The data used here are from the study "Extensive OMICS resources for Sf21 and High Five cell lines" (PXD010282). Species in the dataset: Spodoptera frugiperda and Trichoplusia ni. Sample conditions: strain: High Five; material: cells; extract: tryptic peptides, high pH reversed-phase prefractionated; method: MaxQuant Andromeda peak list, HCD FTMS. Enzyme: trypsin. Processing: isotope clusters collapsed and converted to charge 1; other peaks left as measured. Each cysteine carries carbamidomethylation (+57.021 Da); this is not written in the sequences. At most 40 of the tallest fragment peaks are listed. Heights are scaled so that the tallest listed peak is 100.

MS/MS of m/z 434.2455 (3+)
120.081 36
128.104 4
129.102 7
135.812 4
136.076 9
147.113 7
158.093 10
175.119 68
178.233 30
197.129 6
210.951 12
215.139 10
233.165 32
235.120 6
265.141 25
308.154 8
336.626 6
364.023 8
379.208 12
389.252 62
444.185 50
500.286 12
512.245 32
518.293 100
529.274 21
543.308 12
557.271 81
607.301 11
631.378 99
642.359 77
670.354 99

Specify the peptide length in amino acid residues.
11 residues in total.

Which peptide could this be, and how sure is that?
1. GDRDILLETLR [confident, 99%]

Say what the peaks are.
158.093 is y1-NH3, 175.119 is y1, 197.129 is int TL-H2O, 215.139 is int TL, 389.252 is y3, 444.185 is b4, 500.286 is y4-H2O, 518.293 is y4, 529.274 is a5, 557.271 is b5, 631.378 is y5, 642.359 is a6, 670.354 is b6

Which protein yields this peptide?
SCY1-like protein 2 (LOC113500054, A0A7E5W7P2, Trichoplusia ni), residues 76 to 86.

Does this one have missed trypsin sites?
Missed sites: 1, after R3.